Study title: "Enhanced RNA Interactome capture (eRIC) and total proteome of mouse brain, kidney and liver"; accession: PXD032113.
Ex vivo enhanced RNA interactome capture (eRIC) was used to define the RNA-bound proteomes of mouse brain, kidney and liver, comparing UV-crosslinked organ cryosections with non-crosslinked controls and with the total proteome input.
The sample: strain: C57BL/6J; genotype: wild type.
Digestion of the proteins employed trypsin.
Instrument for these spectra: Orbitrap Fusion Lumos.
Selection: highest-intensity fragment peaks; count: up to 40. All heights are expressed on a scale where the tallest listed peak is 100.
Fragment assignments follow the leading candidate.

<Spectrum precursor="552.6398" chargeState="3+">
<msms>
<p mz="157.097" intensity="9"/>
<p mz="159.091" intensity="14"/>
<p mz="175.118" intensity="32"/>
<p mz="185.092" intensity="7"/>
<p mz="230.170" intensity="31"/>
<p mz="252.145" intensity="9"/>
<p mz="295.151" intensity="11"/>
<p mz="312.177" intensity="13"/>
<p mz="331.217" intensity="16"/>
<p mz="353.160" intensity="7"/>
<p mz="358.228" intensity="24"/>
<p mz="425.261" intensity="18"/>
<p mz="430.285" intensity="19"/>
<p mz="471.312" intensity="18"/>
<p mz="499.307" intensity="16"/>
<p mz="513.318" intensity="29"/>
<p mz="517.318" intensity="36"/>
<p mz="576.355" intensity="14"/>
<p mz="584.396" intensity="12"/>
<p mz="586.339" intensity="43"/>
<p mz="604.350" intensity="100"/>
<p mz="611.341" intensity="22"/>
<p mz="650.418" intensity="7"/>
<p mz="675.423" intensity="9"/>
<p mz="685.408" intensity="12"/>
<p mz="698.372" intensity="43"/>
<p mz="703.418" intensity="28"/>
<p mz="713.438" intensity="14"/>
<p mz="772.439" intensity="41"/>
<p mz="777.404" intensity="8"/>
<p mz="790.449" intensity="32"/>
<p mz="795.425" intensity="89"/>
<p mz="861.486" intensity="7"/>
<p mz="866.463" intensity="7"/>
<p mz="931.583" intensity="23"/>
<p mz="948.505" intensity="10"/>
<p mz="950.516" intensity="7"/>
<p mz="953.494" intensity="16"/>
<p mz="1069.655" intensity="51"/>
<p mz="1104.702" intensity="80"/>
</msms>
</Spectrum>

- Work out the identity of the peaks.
  internal-PS-28 157.097; W immonium 159.091; y1 175.118; internal-PS 185.092; whole tag 230.170; y2-17 295.151; y2 312.177; b1 331.217; y3 425.261; b2 430.285; b3-18 499.307; b3 517.318; a4 576.355; b4-18 586.339; b4 604.350; y4 611.341; a5 675.423; b5-18 685.408; y5 698.372; b5 703.418; b6-18 772.439; b6 790.449; y6 795.425; b7 861.486; y7 866.463; y8 953.494

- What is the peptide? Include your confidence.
  (+229.16)-TVSSVSAPSWLHR, probability 99%

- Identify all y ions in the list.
  y1, y2, y3, y4, y5, y6, y7 and y8.

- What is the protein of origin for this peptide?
  Vigilin (Hdlbp, Q8VDJ3), residues 365 to 377.

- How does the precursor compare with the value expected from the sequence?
  theoretical_mz=552.6404; error=-1.1 ppm.